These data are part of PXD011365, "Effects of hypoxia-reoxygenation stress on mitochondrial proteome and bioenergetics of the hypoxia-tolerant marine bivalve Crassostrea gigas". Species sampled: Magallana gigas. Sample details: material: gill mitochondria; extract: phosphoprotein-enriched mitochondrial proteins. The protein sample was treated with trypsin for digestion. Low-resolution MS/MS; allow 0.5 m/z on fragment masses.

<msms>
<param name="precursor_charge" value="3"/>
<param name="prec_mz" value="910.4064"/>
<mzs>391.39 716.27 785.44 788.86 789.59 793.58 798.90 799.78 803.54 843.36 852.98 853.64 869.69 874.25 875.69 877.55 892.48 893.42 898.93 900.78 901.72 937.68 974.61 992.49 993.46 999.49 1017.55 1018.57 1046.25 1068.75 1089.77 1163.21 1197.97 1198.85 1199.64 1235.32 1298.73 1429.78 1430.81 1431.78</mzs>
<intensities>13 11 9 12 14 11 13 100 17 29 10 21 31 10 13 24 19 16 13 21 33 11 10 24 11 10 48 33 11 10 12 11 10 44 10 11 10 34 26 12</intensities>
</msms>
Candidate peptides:
* TFGVFSC(cam)GPPNMTNNLDGAC(cam)TNLNK (90%)
Mods: carbamidomethylation on C7 and carbamidomethylation on C20
Formula: C114H177N33O39S3
Error: -2.6 ppm
Intensity explained: 22%
Bonds covered: 7 of 24
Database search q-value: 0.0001
Observed mass: 2728.197 Da
Stretches of unproven order: T1-V4, C7-G8, P9-L16, G18-L23, N24-K25
What each peak is:
877.55	y8
992.49	y9
937.68	y17²⁺
1046.25	y19²⁺
1089.77	y20²⁺
1163.21	y21²⁺
869.69	b16²⁺
1235.32	b23²⁺
803.54	y7-NH3
974.61	y9-H2O
993.46	y9 13C